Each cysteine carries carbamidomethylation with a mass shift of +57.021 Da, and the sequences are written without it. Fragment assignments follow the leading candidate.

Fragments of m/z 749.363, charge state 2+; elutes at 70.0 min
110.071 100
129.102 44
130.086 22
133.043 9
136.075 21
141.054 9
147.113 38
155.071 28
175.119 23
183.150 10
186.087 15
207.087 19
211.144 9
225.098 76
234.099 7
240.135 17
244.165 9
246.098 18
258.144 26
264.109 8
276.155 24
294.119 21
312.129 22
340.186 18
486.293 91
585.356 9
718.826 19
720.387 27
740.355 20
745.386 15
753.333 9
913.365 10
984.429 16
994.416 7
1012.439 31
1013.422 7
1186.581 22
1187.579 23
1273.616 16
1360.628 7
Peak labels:
| m/z | ion |
|---|---|
| 147.113 | y1 |
| 276.155 | y2 |
| 486.293 | y4 |
| 585.356 | y5 |
| 745.386 | y6 |
| 1186.581 | y10 |
| 1273.616 | y11 |
| 225.098 | b2 |
| 312.129 | b3 |
| 753.333 | b7 |
| 913.365 | b8 |
| 1012.439 | b9 |
| 129.102 | y1-H2O |
| 130.086 | y1-NH3 |
| 258.144 | y2-H2O |
| 207.087 | b2-H2O |
| 294.119 | b3-H2O |
| 994.416 | b9-H2O |
| 740.355 | parent-H2O^2 |
| 183.150 | internal PL-CO |
| 211.144 | internal PL |
| 340.186 | internal PLE |
| 110.071 | Imm-H |
| 133.043 | Imm-C(cam) |
| 1187.579 | y10 13C |
Suggested sequence: HSSPCAICVPLEK, very high, 99%
Elemental formula: C63H104N18O20S2
Bonds covered: 7 of 12
Source protein: Uncharacterized protein C10orf120 (C10orf120, Q5SQS8)
Observed mass: 1496.711 Da

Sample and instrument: The sample was taken from Homo sapiens. Sample details: material: ejaculated spermatozoa. Protease: trypsin. Precursors were fragmented using HCD.